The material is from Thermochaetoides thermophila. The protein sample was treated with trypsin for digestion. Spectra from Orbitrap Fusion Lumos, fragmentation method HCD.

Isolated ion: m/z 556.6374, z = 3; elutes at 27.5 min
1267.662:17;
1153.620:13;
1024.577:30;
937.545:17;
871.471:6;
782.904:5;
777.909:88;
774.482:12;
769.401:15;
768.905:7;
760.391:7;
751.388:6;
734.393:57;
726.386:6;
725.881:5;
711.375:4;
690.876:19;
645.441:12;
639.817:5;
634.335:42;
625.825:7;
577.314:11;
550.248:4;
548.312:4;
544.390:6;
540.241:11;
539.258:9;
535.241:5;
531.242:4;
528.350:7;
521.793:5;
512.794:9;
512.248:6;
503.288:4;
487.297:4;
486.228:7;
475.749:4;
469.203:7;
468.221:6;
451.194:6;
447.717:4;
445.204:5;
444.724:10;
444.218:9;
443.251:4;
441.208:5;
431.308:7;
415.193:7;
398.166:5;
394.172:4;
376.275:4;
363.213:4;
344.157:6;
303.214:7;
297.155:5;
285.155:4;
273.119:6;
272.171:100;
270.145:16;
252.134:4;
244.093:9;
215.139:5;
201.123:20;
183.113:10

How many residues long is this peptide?
14 amino acid residues.

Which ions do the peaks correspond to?
303.214 = y_2 | 431.308 = y_3 | 544.390 = y_4 | 645.441 = y_5 | 774.482 = y_6 | 937.545 = y_7 | 1024.577 = y_8 | 512.794 = y_8 2+ | 1153.620 = y_9 | 577.314 = y_9 2+ | 1267.662 = y_10 | 634.335 = y_10 2+ | 690.876 = y_11 2+ | 734.393 = y_12 2+ | 777.909 = y_13 2+ | 201.123 = b_2 | 625.825 = y_10-NH3 2+ | 725.881 = y_12-NH3 2+ | 768.905 = y_13-H2O 2+ | 769.401 = y_13-NH3 2+ | 183.113 = b_2-H2O | 270.145 = b_3-H2O | 215.139 = TL internal | 244.093 = NE internal | 726.386 = y_12-NH3 2+ 13C

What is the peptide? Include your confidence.
ISSLNESYETLKKR
Confidence in the match: secure

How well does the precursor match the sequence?
With a calculated m/z of 556.6369, the error comes to +0.8 ppm.

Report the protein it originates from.
V-type proton ATPase subunit a (CTHT_0006730, G0RYH7, Chaetomium thermophilum), residues 115 to 128.